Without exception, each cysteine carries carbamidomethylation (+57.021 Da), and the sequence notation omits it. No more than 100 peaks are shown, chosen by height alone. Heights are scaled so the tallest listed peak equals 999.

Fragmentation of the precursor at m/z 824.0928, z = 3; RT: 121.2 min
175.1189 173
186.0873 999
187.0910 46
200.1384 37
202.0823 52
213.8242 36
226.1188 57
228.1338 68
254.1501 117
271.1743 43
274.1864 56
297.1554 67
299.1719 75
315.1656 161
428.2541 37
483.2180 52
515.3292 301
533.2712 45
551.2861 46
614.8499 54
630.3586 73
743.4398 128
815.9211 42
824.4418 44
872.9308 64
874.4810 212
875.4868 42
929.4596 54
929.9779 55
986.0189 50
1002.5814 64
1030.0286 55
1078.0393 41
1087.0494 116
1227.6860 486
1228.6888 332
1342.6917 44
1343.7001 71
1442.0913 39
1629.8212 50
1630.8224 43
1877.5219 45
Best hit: ANINSLLDSAEDPQKMIDQLVR (0.99)
Formula: C104H176N30O37S
Precursor error: +1.3 ppm
Explained intensity: 82%
Bonds covered: 14 of 21
Measured neutral mass: 2469.257 Da
Marked peaks: 175.12: y1 | 186.09: b2 | 187.09: b2 isotope | 200.14: NI-CO internal | 202.08: NS internal | 226.12: PQ internal | 228.13: NI internal | 271.17: a3 | 274.19: y2 | 297.16: INS-H2O internal | 299.17: b3 | 315.17: INS internal | 483.22: b5-NH3 | 515.33: y4 | 630.36: y5 | 743.44: y6 | 872.93: y15++ | 874.48: y7 | 875.49: y7 isotope | 929.46: y16++ | 986.02: y17++ | 1002.58: y8 | 1078.04: y19-NH3++ | 1227.69: y10 | 1228.69: y10 isotope | 1629.82: y14 | 1630.82: y14 isotope

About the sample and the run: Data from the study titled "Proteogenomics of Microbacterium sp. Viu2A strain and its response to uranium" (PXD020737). Sample species: Microbacterium sp. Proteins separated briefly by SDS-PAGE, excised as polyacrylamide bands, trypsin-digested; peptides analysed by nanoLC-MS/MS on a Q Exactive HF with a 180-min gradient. Conditions of this sample: strain: Viu2A. The proteins were cleaved with trypsin. The measurements were made on Q Exactive HF.